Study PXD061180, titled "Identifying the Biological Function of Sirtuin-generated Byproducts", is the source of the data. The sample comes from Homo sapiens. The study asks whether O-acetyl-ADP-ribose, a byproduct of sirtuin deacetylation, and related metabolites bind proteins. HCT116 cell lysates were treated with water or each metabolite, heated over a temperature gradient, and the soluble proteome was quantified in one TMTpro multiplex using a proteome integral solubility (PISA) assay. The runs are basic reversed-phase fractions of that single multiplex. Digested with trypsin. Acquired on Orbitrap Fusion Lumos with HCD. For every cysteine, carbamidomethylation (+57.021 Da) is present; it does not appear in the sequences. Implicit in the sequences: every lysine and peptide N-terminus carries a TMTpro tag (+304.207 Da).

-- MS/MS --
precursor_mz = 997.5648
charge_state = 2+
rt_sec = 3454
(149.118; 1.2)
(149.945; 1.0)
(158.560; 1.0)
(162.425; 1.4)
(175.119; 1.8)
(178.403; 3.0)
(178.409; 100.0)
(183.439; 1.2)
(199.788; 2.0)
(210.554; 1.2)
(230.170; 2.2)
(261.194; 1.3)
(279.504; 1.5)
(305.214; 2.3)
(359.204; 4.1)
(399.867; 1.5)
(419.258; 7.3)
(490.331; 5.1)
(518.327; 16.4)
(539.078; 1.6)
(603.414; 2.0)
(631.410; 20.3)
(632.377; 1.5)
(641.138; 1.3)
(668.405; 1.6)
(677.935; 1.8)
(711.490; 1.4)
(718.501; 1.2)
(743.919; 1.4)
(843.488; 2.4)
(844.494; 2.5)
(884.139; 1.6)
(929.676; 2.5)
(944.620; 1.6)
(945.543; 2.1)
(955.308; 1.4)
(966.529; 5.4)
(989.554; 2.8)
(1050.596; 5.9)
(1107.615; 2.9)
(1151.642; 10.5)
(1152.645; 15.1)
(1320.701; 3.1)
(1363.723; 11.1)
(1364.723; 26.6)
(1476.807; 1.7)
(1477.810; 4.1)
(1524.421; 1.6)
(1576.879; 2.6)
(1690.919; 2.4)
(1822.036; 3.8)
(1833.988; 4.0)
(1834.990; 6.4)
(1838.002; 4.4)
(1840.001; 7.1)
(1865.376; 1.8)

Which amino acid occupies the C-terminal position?
R, arginine.

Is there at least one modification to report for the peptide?
The answer is no.

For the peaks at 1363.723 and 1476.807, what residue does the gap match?
For a gap of 113.084, the match is leucine or isoleucine (L/I), with residue mass 113.084.

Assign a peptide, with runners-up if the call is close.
{"NVIPDTPPSTPLVPSR": "99%"}

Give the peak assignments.
b3 631.41; b2 518.33; y13 1363.72; y11 1151.64; b1 419.26; y10 1050.60; a2 490.33; y3 359.20; b5 isotope 844.49; b5 843.49; intact tag 305.21; a3 603.41; y1 175.12; y14 1476.81; y6 668.41

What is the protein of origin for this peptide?
A-kinase anchor protein 11 (AKAP11, Q9UKA4), residues 1095 to 1110.